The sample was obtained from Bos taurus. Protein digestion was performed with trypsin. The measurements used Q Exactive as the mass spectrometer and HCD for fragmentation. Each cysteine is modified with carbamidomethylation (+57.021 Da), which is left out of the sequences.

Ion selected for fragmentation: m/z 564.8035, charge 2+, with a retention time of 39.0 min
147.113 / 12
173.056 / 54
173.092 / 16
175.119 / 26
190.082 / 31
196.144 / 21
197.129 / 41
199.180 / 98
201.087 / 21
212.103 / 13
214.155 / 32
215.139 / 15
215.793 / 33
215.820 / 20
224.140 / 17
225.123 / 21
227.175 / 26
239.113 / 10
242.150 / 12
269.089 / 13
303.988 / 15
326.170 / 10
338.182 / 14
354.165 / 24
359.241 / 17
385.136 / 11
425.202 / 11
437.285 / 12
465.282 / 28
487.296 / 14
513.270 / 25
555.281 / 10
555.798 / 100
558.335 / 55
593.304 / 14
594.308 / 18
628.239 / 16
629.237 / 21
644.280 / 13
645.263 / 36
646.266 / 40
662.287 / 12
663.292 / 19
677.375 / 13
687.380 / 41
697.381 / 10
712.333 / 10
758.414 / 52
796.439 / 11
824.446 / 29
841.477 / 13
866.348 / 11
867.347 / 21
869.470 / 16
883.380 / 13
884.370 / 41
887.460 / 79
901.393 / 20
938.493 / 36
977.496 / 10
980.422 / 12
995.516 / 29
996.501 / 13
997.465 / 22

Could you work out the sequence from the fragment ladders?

The precursor at m/z 564.8035 with charge 2+ has a neutral mass of 1127.592 Da.

Here is the y series, read from the C-terminus and starting from water plus a proton (19.018):
y1 175.119: +156.101 = R
y3 359.241: +184.122 = maybe A + L/I; order not shown
y4 487.296: +128.055 = Q
y5 558.335: +71.039 = A
y6 687.380: +129.045 = E
y7 758.414: +71.034 = A
y8 887.460: +129.046 = E
Interval from the last y ion to the full peptide (MH+): 241.14 = maybe L/I + Q; order not shown

Combined: (241.14 Da)EAEAQ(184.122 Da)R. These steps give only the mass of each gap.

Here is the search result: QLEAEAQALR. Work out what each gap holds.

QL weighs 241.143, for the gap of 241.14.
AL weighs 184.121, for the gap of 184.122.
Calculated mass 1127.593 Da; observed 1127.592 Da.

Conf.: 99%
Labelled peaks: {"y1": 175.119, "a2": 214.155, "b2-H2O": 224.140, "b2-NH3": 225.123, "b2": 242.150, "b3-NH3": 354.165, "y3": 359.241, "b4-NH3": 425.202, "y4": 487.296, "p-H2O^2": 555.798, "y5": 558.335, "y6": 687.380, "y7": 758.414, "y8": 887.460}